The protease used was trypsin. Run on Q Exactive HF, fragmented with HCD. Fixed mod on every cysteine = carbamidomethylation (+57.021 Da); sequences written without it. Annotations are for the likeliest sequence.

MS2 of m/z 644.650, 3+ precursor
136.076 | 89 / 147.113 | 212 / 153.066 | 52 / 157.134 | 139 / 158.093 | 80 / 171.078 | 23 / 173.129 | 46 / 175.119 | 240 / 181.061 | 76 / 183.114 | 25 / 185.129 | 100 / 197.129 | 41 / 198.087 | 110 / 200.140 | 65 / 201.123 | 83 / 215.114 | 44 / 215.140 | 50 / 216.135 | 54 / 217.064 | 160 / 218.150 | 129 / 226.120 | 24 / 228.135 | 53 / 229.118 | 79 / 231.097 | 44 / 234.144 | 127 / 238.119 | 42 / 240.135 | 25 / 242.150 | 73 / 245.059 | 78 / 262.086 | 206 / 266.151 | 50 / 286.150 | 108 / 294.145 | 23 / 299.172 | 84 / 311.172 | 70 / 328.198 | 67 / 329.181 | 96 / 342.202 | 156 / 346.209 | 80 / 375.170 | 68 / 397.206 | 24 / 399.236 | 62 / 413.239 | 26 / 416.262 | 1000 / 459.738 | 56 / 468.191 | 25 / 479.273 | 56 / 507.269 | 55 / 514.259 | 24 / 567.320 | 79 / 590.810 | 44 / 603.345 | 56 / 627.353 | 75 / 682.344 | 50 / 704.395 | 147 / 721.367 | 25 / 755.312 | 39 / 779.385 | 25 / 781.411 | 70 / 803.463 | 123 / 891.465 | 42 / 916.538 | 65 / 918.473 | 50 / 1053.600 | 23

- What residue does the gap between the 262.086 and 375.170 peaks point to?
  For a gap of 113.084, the match is leucine or isoleucine (L/I), with residue mass 113.084.

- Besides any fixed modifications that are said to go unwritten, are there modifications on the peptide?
  Yes, record oxidation on M1 and oxidation on M5.

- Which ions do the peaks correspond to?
  m/z 147.113: y1 +K
m/z 218.150: y2 +A
m/z 346.209: y3 +Q
m/z 603.345: y6 +GSI
m/z 704.395: y7 +T
m/z 803.463: y8 +V
m/z 916.538: y9 +L
m/z 1053.600: y10 +H
m/z 779.385: y14++
m/z 262.086: b2 +M[+15.9949]N
m/z 375.170: b3 +I
m/z 200.140: y2-H2O
m/z 201.123: y2-NH3
m/z 328.198: y3-H2O
m/z 329.181: y3-NH3
m/z 198.087: b2-CH4SO
m/z 245.059: b2-NH3
m/z 311.172: b3-CH4SO

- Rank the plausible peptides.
  - M[+15.9949]NINM[+15.9949]NEHLVTGSIQAK (confident)

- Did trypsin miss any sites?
  Missed sites: 0.

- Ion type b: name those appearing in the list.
  b2 and b3.